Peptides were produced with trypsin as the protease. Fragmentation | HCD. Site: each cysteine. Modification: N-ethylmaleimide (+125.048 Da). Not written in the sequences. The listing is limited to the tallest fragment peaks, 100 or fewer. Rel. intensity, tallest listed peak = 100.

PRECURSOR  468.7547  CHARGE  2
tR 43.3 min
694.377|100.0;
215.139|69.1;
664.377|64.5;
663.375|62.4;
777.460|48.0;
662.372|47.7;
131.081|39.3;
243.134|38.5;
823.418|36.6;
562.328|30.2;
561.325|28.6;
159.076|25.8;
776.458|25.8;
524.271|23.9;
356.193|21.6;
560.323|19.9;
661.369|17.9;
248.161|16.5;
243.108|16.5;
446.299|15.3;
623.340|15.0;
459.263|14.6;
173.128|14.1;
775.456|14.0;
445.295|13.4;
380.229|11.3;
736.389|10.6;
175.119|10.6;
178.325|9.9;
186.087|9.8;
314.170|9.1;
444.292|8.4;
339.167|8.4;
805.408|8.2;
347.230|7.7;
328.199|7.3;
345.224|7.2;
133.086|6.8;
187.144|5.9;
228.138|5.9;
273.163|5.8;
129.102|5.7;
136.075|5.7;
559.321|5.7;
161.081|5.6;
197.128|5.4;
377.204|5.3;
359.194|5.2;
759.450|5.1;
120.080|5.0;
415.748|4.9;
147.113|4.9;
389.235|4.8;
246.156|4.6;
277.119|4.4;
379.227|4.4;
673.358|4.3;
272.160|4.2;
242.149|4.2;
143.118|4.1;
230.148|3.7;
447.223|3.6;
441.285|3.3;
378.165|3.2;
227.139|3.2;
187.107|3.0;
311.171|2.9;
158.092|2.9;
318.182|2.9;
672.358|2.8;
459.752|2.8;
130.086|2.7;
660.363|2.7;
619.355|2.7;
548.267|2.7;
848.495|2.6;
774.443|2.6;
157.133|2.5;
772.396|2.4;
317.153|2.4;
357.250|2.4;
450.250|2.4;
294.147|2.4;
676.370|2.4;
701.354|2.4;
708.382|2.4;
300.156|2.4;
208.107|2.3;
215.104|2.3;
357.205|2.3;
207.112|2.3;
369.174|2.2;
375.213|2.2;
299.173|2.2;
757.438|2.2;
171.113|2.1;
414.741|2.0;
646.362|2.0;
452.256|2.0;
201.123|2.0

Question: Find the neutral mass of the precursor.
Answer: (m/z − 1.00728) × 2 = 935.495 Da.

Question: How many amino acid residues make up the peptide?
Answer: Length: 8 residues.

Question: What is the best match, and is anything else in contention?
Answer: LEAVFETK, 0.99

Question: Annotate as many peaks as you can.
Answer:
120.08  imm F
129.10  y1-18
130.09  y1-17
147.11  y1
215.14  a2
230.15  y2-18
243.13  b2
248.16  y2
300.16  int EAV
314.17  b3
318.18  int AVF
359.19  y3-18
377.20  y3
378.17  int FET
447.22  int EAVF
459.75  parent-18^2+
524.27  y4
623.34  y5
676.37  y6-18
694.38  y6
805.41  y7-18
823.42  y7

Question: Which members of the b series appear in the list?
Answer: b2 and b3.

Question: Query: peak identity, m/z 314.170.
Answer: The peak at m/z 314.170 belongs to b3, i.e. the first 3 residues (LEA), charge 1+.